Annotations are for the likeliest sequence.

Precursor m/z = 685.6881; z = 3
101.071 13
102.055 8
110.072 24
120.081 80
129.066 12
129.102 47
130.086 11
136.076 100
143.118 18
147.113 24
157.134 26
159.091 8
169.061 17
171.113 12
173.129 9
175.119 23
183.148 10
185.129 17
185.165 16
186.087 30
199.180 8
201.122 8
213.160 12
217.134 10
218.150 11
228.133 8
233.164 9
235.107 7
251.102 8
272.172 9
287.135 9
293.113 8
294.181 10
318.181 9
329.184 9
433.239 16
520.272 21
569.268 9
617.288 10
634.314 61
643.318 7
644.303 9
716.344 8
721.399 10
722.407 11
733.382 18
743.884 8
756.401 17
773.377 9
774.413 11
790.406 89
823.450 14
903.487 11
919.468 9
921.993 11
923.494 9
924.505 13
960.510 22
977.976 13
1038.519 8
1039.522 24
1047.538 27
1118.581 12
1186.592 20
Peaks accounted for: 101.071 -> imm(Q), 120.081 -> imm(F), 129.102 -> y1-H2O, 130.086 -> y1-NH3, 136.076 -> imm(Y), 143.118 -> internal GL-CO, 147.113 -> y1, 169.061 -> b2-NH3, 171.113 -> internal GL, 186.087 -> b2, 201.122 -> y2-NH3, 218.150 -> y2, 228.133 -> internal GLG, 235.107 -> internal YA, 287.135 -> b3, 318.181 -> internal LGF, 329.184 -> y3-NH3, 433.239 -> y4, 520.272 -> y5, 617.288 -> y6-NH3, 634.314 -> y6, 643.318 -> b7-H2O, 644.303 -> b7-NH3, 733.382 -> y7, 756.401 -> b8-H2O, 773.377 -> y8-NH3, 774.413 -> b8, 790.406 -> y8, 903.487 -> y9, 919.468 -> b9-H2O, 960.510 -> y10, 1047.538 -> y11, 1118.581 -> y12
Proposed sequence: GQTGLGFLYASGLGVNSSQAK
Reliability: firm, 99%
Could also be: none close
PTMs: none; Elemental formula: C90H143N25O30; Theoretical neutral mass: 2054.0433 Da; Mass error: -0.4 ppm; Share of listed intensity explained: 66%; Cleavages seen: 14 of 20; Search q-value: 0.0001; Protein: Protein sel-1 homolog 1 (Sel1l, Q9Z2G6); Observed mass: 2054.042 Da; Residues whose order the peaks leave open: G1-Q2, G4-L8, S18-Q19

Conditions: The sample under study is from Mus musculus. Sample details: genotype: wild type; material: intestine; extract: integral membrane fraction (carbonate-extracted); time: adult. The digestion used trypsin.